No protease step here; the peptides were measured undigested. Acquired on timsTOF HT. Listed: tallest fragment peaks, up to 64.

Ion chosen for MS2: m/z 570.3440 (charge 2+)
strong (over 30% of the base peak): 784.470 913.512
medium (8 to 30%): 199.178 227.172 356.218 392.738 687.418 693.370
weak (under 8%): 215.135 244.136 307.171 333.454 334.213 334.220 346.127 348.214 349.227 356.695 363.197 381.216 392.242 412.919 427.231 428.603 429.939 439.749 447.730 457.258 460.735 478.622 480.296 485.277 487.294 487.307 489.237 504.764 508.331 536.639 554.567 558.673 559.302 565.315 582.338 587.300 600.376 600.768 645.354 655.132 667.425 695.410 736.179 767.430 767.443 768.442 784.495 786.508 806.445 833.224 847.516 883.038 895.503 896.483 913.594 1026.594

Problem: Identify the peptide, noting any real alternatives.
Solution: IIEPSLRQLA
Confidence: very high, 99%
Competing matches: none found

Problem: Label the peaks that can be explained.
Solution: {"a2": 199.178, "b2": 227.172, "b3": 356.218, "y7++": 392.738, "y8++": 457.258, "y4": 487.294, "PSLRQ internal": 582.338, "y5": 600.376, "y6": 687.418, "y7-NH3": 767.443, "y7": 784.470, "y8-H2O": 895.503, "y8-NH3": 896.483, "y8": 913.512, "y9": 1026.594}